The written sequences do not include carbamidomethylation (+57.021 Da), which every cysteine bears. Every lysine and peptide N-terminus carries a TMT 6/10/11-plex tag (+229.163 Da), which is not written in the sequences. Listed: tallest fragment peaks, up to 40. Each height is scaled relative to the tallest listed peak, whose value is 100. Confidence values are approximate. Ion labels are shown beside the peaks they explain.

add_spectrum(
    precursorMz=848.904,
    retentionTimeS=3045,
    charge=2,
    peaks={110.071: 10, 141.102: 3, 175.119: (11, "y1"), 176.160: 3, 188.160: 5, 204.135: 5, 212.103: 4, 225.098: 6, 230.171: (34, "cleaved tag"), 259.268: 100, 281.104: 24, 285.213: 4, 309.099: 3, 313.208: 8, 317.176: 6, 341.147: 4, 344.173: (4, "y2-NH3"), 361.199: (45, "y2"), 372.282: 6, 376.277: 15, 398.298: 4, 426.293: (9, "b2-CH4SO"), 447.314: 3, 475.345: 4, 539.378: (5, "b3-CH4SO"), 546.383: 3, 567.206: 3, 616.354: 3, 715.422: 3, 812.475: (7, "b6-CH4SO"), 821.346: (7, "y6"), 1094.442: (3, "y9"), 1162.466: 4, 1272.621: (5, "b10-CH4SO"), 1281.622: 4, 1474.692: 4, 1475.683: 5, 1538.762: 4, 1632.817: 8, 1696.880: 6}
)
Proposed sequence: M[Oxidation]IIGTDEESDWR (90%)
Explained intensity: 33%
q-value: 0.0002
From protein: Putative dipeptidase YtjP (ytjP, O34944)
Taxon: Bacillus subtilis

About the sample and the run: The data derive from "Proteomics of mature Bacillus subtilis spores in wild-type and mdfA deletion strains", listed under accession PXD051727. The biological source of the sample is Bacillus subtilis PY79. Recorded for this sample: strain: PY79; material: mature spores; extract: high pH reversed-phase peptide fraction; fraction: 1. Protease for the digest: trypsin. Measured on Orbitrap Fusion.